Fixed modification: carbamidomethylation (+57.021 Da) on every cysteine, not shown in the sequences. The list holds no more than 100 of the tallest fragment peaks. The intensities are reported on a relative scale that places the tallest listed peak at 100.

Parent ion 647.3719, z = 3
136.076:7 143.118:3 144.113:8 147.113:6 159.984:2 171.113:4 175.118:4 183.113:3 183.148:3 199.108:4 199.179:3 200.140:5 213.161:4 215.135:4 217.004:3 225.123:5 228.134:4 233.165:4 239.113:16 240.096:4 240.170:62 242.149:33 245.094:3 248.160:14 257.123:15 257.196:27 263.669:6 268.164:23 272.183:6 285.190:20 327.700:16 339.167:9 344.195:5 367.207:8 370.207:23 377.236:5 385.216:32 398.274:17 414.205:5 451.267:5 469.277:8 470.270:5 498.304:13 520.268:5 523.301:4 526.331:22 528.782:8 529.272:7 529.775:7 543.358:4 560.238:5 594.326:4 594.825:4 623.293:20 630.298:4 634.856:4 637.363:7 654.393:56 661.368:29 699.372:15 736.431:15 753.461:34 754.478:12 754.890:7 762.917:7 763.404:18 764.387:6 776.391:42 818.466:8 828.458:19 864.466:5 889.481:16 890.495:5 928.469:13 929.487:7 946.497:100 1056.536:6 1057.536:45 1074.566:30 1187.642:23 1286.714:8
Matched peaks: 147.11 y1 +K; 248.16 y2 +T; 385.22 y3 +H; 498.30 y4 +L; 661.37 y5 +Y; 776.39 y6 +D; 889.48 y7 +L; 946.50 y8 +G; 1074.57 y9 +Q; 1187.64 y10 +L; 594.33 y10++; 1286.71 y11 +V; 828.46 y14++ +IQQ; 285.19 b2 +[Carbamyl]-KI; 398.27 b3 +I; 526.33 b4 +Q; 263.67 b4++; 654.39 b5 +Q; 327.70 b5++; 753.46 b6 +V; 377.24 b6++; 367.21 y3-H2O; 929.49 y8-NH3; 1056.54 y9-H2O; 1057.54 y9-NH3; 528.78 y9-H2O++; 529.27 y9-NH3++; 634.86 y11-H2O++; 699.37 y12-NH3++; 762.92 y13-H2O++; 763.40 y13-NH3++; 268.16 b2-NH3; 637.36 b5-NH3; 736.43 b6-NH3; 144.11 a1; 257.20 a2; 143.12 int GL-CO; 171.11 int GL; 200.14 int QV-CO; 213.16 int VL; 228.13 int QV; 239.11 int HT; 242.15 int IQ; 257.12 int QQ; 370.21 int IQQ; 469.28 int IQQV; 136.08 immonium Y; 529.78 y9-NH3++ isotope; 594.83 y10++ isotope
Peptide matches: {"[Carbamyl]-KIIQQVLQGLDYLHTK": "99%"}
Molecular formula: C88H146N24O25 | Calculated monoisotopic mass: 1939.0891 Da | Protein: SRSF protein kinase 1 (SRPK1, Q96SB4) | Residues: 191-206

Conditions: Origin (species): Homo sapiens. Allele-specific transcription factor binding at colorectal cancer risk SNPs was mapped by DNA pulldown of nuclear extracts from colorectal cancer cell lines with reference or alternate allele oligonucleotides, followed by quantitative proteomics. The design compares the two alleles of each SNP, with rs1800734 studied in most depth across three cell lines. Conditions of this sample: strain: LoVo. The digestion used trypsin. The technique used to fragment the peptides was HCD.